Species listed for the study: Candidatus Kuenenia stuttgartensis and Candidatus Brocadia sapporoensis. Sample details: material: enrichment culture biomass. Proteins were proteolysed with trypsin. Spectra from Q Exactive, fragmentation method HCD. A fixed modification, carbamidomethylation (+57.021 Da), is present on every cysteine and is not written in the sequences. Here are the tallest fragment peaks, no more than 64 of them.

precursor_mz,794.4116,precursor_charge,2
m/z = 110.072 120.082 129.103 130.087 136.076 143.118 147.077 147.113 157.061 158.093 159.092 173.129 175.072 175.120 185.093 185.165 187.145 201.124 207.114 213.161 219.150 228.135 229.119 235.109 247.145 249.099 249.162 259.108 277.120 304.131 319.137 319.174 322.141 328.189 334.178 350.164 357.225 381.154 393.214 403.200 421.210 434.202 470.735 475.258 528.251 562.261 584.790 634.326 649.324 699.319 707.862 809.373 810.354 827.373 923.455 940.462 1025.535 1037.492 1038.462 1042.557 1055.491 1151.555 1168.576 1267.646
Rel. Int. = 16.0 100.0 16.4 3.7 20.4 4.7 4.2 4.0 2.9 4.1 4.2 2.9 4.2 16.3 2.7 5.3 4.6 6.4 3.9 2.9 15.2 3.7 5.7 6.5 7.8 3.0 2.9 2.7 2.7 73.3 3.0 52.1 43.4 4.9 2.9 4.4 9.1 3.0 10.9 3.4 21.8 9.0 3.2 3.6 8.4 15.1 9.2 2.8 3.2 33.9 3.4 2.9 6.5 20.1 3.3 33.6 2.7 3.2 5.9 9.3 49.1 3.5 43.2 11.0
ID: no peptide assigned